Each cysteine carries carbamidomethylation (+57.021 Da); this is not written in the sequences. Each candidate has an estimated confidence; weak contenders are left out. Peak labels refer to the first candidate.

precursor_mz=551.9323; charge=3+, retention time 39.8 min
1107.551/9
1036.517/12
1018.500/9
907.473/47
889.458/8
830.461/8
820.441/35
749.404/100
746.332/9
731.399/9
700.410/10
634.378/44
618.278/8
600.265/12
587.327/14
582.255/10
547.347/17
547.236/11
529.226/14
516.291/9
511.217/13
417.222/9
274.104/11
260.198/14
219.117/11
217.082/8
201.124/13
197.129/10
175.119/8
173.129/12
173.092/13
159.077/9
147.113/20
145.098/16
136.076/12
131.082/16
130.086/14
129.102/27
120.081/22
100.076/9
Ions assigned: y1 +K at 147.113 | y2 +L at 260.198 | y5 +SSL at 547.347 | y6 +S at 634.378 | y7 +D at 749.404 | y8 +A at 820.441 | y9 +S at 907.473 | y10 +E at 1036.517 | y11 +A at 1107.551 | b2 +AT at 173.092 | b6 at 547.236 | b7 +A at 618.278 | y1-18 at 129.102 | y1-17 at 130.086 | y7-18 at 731.399 | y9-18 at 889.458 | y10-18 at 1018.500 | b6-18 at 529.226 | b7-18 at 600.265 | a2 at 145.098 | internal SA-28 at 131.082 | internal SA at 159.077 | internal SL-28 at 173.129 | internal SL at 201.124 | internal SE at 217.082 | internal SAD at 274.104
Leading candidate: ATSESAAESADSSSLLK - 0.99
Formula: C66H112N18O31
Monoisotopic mass: 1652.7741 Da
Explained intensity: 77%
Protein: Chloroplast phosphoenolpyruvate/phosphate translocator (KIW84_053379, A4UTS3)
Protein positions: 88-104

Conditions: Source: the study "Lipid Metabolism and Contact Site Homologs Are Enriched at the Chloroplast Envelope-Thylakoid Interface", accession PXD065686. Species sampled: Lathyrus oleraceus. Experimental condition: material: chloroplast membrane fraction; extract: sucrose gradient membrane fraction, in-gel tryptic digest. Proteolysis was carried out with trypsin. The data come from Orbitrap Eclipse.